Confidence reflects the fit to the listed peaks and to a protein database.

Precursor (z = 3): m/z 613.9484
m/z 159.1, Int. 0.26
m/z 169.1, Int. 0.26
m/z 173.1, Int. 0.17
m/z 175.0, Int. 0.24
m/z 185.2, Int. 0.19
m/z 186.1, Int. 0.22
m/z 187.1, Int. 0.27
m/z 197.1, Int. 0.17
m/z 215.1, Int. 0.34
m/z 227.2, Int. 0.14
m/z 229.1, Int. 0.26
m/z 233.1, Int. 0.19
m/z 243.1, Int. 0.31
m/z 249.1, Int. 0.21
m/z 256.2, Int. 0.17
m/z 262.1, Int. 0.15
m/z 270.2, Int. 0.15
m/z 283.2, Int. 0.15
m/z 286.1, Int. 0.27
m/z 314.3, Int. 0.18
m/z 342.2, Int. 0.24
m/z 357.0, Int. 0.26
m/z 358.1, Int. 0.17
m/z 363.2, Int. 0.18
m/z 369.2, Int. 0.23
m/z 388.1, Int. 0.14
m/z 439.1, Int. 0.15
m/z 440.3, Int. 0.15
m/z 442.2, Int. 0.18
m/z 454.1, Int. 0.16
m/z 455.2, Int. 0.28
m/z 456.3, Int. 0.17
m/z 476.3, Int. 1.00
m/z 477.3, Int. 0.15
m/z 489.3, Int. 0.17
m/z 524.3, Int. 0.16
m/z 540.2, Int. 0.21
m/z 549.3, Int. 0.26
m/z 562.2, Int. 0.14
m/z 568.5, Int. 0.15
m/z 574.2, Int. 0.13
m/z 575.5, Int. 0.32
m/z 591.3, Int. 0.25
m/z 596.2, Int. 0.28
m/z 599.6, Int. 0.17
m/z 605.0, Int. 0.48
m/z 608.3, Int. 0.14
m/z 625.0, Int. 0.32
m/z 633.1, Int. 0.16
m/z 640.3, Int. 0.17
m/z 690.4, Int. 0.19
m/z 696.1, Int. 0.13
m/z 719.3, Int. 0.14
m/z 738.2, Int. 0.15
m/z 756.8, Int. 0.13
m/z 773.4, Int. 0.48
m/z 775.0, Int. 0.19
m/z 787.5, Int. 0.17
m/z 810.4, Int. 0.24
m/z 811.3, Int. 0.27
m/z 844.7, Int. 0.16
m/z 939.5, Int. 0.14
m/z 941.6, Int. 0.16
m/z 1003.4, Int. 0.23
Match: LDLMDAGTDAM(ox)DVLMGR - moderate; alternatively LDLM(ox)DAGTDAMDVLMGR - very low
Source protein: Dynamin-1-like protein (DNM1L, O00429)
Peak labels for the first candidate:
476.3 y(4)
215.1 y(2)-NH3
575.5 y(5)
455.2 b(4)-H2O or y(8)^2
229.1 b(2)
591.3 y(11)^2
175.0 y(1)
342.2 b(3)
1003.4 b(10)
690.4 y(6)
363.2 y(3)
314.3 a(3)
477.3 y(4) M+1
608.3 prec-H2O^3

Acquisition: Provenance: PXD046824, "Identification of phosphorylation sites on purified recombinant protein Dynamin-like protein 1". The sample was prepared from Homo sapiens. Recorded for this sample: material: purified recombinant Drp1 protein; extract: in-gel trypsin digest. Instrument used: Orbitrap Fusion. The fragment scans are low resolution (about ±0.5 m/z).